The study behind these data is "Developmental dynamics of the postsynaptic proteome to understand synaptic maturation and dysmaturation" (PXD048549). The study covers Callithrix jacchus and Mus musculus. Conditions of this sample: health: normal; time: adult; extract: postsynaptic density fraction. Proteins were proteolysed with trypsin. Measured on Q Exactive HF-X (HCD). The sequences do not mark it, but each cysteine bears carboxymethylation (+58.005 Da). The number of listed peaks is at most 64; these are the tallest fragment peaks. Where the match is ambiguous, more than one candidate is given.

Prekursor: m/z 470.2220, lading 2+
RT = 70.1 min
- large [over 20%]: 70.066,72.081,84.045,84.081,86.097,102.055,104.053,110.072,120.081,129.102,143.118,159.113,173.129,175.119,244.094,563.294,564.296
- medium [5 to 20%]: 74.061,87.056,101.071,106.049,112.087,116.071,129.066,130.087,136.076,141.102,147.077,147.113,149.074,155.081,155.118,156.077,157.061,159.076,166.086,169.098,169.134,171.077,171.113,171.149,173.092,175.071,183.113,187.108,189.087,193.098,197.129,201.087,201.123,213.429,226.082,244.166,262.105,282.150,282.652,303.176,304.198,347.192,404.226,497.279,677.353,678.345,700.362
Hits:
1) QCFVTQR	80%
Precursor neutral mass: 938.429 Da
Peak identities:
mz,ion
175.119,y(1)
303.176,y(2)
404.226,y(3)
101.071,a(1)
72.081,immonium V
74.061,immonium T
84.045,immonium Q-17
112.087,immonium R-17
120.081,immonium F